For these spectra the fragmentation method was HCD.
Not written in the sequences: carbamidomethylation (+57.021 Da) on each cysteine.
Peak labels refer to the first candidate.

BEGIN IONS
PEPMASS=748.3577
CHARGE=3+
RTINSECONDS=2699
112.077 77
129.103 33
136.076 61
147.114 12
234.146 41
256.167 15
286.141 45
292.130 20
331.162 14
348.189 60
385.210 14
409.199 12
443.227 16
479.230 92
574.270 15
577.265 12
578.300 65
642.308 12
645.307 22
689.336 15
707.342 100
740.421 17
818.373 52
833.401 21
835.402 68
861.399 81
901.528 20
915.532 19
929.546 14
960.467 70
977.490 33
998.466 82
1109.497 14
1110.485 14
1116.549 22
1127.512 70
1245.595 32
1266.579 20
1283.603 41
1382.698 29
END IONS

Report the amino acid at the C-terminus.
K, lysine.

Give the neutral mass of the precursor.
2242.051 Da = 3 × (m/z − 1.00728).

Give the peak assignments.
m/z 129.103: y1-H2O
m/z 136.076: Y immonium
m/z 147.114: y1
m/z 234.146: y2
m/z 292.130: int. YQ
m/z 331.162: y3-NH3
m/z 348.189: y3
m/z 409.199: y7-H2O++
m/z 479.230: y4
m/z 574.270: b5
m/z 578.300: y5
m/z 642.308: y10++
m/z 689.336: y6-H2O
m/z 707.342: y6
m/z 818.373: y7-NH3
m/z 833.401: b13++
m/z 835.402: y7
m/z 960.467: b8
m/z 998.466: y8
m/z 1109.497: y9-H2O
m/z 1110.485: y9-NH3
m/z 1127.512: y9
m/z 1266.579: y10-NH3
m/z 1283.603: y10

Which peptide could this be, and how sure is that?
1. KQDMACLIREYQEVMNSK [99%]